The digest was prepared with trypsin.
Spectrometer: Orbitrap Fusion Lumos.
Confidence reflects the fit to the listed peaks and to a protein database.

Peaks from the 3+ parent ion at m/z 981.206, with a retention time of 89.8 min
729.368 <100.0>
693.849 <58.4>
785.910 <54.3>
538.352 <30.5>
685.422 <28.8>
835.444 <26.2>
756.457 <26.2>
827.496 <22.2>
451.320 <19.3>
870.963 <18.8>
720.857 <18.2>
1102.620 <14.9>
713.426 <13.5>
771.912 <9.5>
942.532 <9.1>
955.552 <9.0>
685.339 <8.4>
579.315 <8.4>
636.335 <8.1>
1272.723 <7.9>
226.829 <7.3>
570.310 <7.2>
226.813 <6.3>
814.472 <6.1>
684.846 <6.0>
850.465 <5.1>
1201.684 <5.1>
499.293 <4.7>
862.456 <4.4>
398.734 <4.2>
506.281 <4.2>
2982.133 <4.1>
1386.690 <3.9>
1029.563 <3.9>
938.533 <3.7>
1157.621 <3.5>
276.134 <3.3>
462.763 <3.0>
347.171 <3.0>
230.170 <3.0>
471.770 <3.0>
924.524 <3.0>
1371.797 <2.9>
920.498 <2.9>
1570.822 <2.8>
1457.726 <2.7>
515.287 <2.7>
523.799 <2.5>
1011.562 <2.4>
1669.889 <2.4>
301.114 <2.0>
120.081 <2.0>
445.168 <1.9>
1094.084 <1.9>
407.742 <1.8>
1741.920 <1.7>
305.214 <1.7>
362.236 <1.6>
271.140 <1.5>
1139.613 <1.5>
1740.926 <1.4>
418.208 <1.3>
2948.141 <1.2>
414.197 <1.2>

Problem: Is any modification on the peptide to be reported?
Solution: Yes; a TMTpro tag on the N-terminus and a TMTpro tag on K22.

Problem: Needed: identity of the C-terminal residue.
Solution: K = lysine.

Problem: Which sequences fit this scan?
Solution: [+304.2071]-GHTLTQSQNDALVAVFQAAFSK[+304.2071]
Estimated probability: 0.99

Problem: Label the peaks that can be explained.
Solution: 451.320 y1; 538.352 y2; 685.422 y3; 756.457 y4; 827.496 y5; 955.552 y6; 1102.620 y7; 1201.684 y8; 1272.723 y9; 1371.797 y10; 362.236 b1; 499.293 b2; 713.426 b4; 814.472 b5; 407.742 b5^2; 942.532 b6; 471.770 b6^2; 1029.563 b7; 515.287 b7^2; 1157.621 b8; 579.315 b8^2; 636.335 b9^2; 1386.690 b10; 693.849 b10^2; 1457.726 b11; 729.368 b11^2; 1570.822 b12; 785.910 b12^2; 1669.889 b13; 835.444 b13^2; 1740.926 b14; 870.963 b14^2; 920.498 b15^2; 938.533 y6-17; 398.734 b5-18^2; 924.524 b6-18; 462.763 b6-18^2; 1011.562 b7-18; 506.281 b7-18^2; 1139.613 b8-18; 570.310 b8-18^2; 684.846 b10-18^2; 685.339 b10-17^2; 720.857 b11-17^2; 862.456 b14-17^2; 271.140 internal-QAA; 276.134 internal-FQ; 301.114 internal-NDA; 347.171 internal-FQA; 414.197 internal-NDAL; 418.208 internal-FQAA; 445.168 internal-SQND; 120.081 immonium F; 305.214 intact tag; 1741.920 b14 M+1

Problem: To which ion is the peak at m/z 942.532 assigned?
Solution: The ion at m/z 942.532 is b6, corresponding to the first 6 residues (GHTLTQ), charge 1+.